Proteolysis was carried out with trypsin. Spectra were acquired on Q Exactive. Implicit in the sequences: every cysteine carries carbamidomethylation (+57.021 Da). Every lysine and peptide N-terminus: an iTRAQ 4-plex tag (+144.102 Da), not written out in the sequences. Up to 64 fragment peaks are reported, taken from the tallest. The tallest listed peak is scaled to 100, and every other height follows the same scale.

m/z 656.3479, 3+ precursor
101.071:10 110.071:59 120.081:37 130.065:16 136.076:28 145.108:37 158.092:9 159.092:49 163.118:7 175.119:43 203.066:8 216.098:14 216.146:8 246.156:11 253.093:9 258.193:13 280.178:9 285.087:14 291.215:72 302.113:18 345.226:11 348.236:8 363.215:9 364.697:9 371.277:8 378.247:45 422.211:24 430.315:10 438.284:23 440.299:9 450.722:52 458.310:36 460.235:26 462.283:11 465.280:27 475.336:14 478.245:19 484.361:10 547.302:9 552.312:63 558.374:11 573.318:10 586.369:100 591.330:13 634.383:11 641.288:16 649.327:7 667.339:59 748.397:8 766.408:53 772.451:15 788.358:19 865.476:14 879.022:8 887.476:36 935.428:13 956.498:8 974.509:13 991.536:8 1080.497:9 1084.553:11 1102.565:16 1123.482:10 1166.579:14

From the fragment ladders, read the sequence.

Precursor (3+) at m/z 656.3479: neutral mass 1966.022 Da.

y fragments, read from the C-terminus, starting with one water and one proton (19.018):
y1 291.215: +272.197 = K(+144.10)
y2 378.247: +87.032 = S
y3 465.280: +87.033 = S
y4 552.312: +87.032 = S
y5 667.339: +115.027 = D
y6 766.408: +99.069 = V
y7 865.476: +99.068 = V
Mass difference, last y ion to MH+: 1101.55 = an unassigned stretch

Take a proton (1.007) as the start and read the b series from the N-terminus:
b1 258.193: +257.186 = L/I with the terminal +144.10
b2 345.226: +87.033 = S
b3 458.310: +113.084 = L/I
b4 586.369: +128.059 = Q
b5 772.451: +186.082 = W
b6 887.476: +115.025 = D
b7 974.509: +87.033 = S
b8 1102.565: +128.056 = Q

The peptide comes out as ISLQWDSQVVDSSSK, calculated mass 1966.025 Da. The mass differences alone cannot distinguish L from I.

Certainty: confident
Annotation: Q immonium (101.071); intact tag (145.108); W immonium (159.092); internal DS (203.066); internal SQ (216.098); b1 (258.193); y1 (291.215); internal WD (302.113); b2 (345.226); y2 (378.247); a3 (430.315); b3-H2O (440.299); b3 (458.310); y3 (465.280); y4 (552.312); a4 (558.374); b4 (586.369); y5-H2O (649.327); y5 (667.339); y6-H2O (748.397); y6 (766.408); b5 (772.451); y7 (865.476); b6 (887.476); b7-H2O (956.498); b7 (974.509); b8-H2O (1084.553); b8 (1102.565)